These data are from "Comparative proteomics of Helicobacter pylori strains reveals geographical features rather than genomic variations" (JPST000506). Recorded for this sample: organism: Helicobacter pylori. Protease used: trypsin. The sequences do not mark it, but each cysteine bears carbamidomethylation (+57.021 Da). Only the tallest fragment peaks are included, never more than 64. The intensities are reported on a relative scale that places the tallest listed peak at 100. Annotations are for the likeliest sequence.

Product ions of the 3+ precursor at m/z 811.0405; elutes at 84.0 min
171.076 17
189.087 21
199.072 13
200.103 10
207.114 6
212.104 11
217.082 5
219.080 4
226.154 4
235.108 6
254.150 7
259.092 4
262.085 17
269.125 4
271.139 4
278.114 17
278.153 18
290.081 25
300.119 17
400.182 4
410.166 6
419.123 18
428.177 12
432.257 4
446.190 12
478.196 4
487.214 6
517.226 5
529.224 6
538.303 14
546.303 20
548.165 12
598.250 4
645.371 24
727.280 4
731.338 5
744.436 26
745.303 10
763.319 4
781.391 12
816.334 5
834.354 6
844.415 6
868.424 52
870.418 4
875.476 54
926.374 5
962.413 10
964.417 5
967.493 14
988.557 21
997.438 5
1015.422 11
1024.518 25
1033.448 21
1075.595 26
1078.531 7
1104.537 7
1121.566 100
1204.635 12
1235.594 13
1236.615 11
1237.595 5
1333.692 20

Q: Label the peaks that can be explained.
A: b2-H2O (171.076) | b2 (189.087) | int SE-H2O (199.072) | int AQ (200.103) | int AY-CO (207.114) | int NP (212.104) | int SE (217.082) | int AY (235.108) | int PGV (254.150) | int NPG (269.125) | int AQA (271.139) | int YN (278.114) | y2 (278.153) | b3-H2O (300.119) | int EAQA (400.182) | b5-H2O (428.177) | b5 (446.190) | int SNEF (478.196) | b6-H2O (529.224) | y4 (538.303) | b8-H2O (745.303) | b8 (763.319) | y6 (781.391) | b9-H2O (816.334) | b9 (834.354) | y7 (868.424) | b10 (962.413) | y8 (967.493) | b11-H2O (1015.422) | y9 (1024.518) | b11 (1033.448) | y10-NH3 (1104.537) | y10 (1121.566) | y11 (1235.594)

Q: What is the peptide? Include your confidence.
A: TSEGATSEAQAYNPGVSNEFLMK
Posterior probability: 99%

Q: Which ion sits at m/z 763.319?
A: At m/z 763.319: b8, corresponding to the first 8 residues (TSEGATSE), charge 1+.

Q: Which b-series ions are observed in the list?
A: b2, b5, b8, b9, b10 and b11.